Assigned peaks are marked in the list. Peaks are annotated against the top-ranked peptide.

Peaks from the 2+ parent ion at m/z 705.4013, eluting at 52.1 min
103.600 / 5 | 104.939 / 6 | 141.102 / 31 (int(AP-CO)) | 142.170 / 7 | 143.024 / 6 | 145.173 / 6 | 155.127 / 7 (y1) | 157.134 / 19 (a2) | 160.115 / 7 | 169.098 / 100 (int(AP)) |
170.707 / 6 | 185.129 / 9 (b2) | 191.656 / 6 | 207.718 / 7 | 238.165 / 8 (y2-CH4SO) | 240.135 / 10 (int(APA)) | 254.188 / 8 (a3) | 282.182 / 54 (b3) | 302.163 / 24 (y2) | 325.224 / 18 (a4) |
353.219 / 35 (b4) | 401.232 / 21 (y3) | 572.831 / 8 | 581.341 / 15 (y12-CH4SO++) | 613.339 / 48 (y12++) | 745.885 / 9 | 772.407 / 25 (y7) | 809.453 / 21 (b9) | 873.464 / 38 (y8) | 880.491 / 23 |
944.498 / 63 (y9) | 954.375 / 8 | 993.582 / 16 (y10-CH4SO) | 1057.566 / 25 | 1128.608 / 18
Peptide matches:
1. LAPALATGNTVVM[Oxidation]K[Label:13C(6)15N(2)] [99%]
Modifications: oxidation on M13 and a heavy SILAC label on K14; Molecular formula: C55[13C]6H108N14[15N]2O19S; Calculated monoisotopic mass: 1408.7839 Da; Intensity explained: 79%; Backbone bonds with an ion: 10 of 13; Protein match: Aldehyde dehydrogenase X, mitochondrial (ALDH1B1, P30837); Species: Homo sapiens; Measured neutral mass: 1408.788 Da; Order taken from the database: L1-A2, G8-N9, T10-V11

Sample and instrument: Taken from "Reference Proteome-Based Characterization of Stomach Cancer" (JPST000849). Taxonomy: Homo sapiens. Gastric cancer cell lysates mixed with a heavy SILAC-labelled reference proteome, digested, peptides fractionated, and fractions analysed by LC-MS/MS on a Q Exactive. The sample: strain: MKN-45; material: cells; health: stomach cancer; fraction: fraction 7. Protease: trypsin. MS2 spectra: HCD, acquired on Q Exactive.